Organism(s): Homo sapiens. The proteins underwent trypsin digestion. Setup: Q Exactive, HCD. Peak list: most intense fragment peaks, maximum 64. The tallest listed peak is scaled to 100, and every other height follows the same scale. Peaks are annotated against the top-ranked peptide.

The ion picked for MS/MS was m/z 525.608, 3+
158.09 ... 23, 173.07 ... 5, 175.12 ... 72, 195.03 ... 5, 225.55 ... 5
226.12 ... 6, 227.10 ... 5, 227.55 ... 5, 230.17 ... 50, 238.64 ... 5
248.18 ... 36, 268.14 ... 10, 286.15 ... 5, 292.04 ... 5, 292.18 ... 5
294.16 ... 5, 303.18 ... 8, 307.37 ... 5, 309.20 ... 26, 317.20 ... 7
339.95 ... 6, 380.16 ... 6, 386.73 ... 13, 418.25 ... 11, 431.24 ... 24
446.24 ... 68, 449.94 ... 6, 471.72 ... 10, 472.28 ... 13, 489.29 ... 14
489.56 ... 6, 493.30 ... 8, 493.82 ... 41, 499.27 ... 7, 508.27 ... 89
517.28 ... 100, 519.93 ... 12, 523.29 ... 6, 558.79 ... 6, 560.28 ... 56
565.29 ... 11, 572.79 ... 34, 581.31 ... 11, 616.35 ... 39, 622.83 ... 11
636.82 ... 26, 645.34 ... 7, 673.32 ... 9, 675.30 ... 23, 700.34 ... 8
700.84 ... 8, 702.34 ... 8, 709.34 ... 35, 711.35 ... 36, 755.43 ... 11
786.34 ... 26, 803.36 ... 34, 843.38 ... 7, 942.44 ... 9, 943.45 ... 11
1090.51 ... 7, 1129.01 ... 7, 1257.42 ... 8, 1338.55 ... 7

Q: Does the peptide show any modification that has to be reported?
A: Yes, specifically a TMT 6/10/11-plex tag on the N-terminus.

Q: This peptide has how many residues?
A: The peptide is 11 residues long.

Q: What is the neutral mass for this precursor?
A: 1573.802 Da [(m/z − 1.00728) × 3].

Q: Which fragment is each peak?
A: 175.12 y_1 +R, 303.18 y_2 +Q, 431.24 y_3 +Q, 560.28 y_4 +E, 675.30 y_5 +D, 803.36 y_6 +Q, 565.29 y_9²⁺ +AVR, 317.20 b_1 +[TMT6plex]-S, 446.24 b_2 +E, 517.28 b_3 +A, 616.35 b_4 +V, 386.73 b_5²⁺ +R, 508.27 b_7²⁺ +QD, 572.79 b_8²⁺ +E, 636.82 b_9²⁺ +Q, 158.09 y_1-NH3, 286.15 y_2-NH3, 786.34 y_6-NH3, 942.44 y_7-NH3, 471.72 y_7-NH3²⁺, 499.27 b_3-H2O, 755.43 b_5-NH3, 418.25 a_2, 489.29 a_3, 519.93 p-NH3³⁺, 230.17 cleaved tag

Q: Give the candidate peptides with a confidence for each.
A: {"[TMT6plex]-SEAVRQDEQQR": "99%"}

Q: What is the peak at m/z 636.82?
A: Identity of m/z 636.82: b_9²⁺ - the first 9 residues (SEAVRQDEQ), charge 2+.